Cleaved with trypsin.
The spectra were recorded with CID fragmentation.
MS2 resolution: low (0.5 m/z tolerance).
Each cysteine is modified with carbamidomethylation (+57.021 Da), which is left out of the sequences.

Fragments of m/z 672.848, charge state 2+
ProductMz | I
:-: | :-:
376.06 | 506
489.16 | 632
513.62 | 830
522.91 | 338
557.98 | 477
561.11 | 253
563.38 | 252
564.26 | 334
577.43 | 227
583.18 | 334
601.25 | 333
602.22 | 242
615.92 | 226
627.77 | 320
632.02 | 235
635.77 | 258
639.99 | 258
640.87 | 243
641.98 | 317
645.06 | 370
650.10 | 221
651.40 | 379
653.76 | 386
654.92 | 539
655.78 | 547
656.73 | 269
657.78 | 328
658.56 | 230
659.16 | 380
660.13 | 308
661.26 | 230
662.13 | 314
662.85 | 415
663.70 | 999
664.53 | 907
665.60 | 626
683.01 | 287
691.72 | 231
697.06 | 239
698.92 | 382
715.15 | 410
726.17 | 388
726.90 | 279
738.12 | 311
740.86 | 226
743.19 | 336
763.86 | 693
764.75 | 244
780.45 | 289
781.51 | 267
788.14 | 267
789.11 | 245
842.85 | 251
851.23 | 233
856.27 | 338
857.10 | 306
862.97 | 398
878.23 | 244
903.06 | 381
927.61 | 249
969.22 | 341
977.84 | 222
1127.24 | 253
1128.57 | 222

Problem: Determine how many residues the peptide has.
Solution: Number of residues: 11.

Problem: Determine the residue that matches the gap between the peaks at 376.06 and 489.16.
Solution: The two peaks differ by 113.10; this matches leucine or isoleucine (L/I), residue mass 113.08.

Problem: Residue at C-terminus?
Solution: Lysine, symbol K.

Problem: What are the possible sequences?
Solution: SMFTYLIIDNK
How sure: confident
Next best: none in contention

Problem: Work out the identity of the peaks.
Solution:
prec-H2O^2+	663.70
y4	489.16
y3	376.06
b7	856.27
b6	743.19
y7	878.23
y5	602.22

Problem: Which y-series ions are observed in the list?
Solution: y3, y4, y5 and y7.

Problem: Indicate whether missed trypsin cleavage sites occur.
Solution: None present.

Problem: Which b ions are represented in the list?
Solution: b6 and b7.

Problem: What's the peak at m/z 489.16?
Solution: What appears at m/z 489.16 is y4, namely the last 4 residues (IDNK), charge 1+.